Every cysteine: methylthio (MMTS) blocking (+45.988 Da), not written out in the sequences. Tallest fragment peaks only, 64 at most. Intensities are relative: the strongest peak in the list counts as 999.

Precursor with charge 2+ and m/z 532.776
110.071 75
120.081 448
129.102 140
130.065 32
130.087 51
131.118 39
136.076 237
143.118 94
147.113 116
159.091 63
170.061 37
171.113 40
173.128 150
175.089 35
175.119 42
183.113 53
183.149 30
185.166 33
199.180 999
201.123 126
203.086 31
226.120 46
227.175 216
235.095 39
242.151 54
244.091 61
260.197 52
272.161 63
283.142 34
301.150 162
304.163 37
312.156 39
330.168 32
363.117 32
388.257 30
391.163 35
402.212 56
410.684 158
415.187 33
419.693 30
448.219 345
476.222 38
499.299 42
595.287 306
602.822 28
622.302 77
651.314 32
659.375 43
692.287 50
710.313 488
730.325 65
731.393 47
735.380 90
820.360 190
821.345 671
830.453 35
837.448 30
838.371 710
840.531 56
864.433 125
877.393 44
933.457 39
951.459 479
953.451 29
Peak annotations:
- y(1)-H2O+, 129.102
- y(1)-NH3+, 130.087
- y(1)+, 147.113
- a(2)+, 173.128
- b(2)-H2O+, 183.113
- b(2)+, 201.123
- y(2)+, 260.197
- b(3)-H2O+, 312.156
- b(3)+, 330.168
- y(5)+, 622.302
- y(6)+, 735.380
- y(7)+, 864.433
- y(8)-H2O+, 933.457
- y(8)+, 951.459
Suggested sequence: LSELCNVLK (0.99)
Elemental formula: C45H81N11O14S2; Calculated monoisotopic mass: 1063.5406 Da; Explained intensity: 19%; Bond coverage: 6 of 8; Precursor neutral mass: 1063.537 Da

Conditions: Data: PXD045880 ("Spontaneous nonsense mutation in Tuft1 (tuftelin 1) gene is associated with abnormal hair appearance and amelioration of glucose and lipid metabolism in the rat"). Sample origin: Rattus norvegicus. Experimental condition: strain: BXH6 recombinant inbred; material: liver; genotype: wild type. Digestion enzyme: trypsin. Which instrument and fragmentation? Orbitrap Exploris 480 and HCD.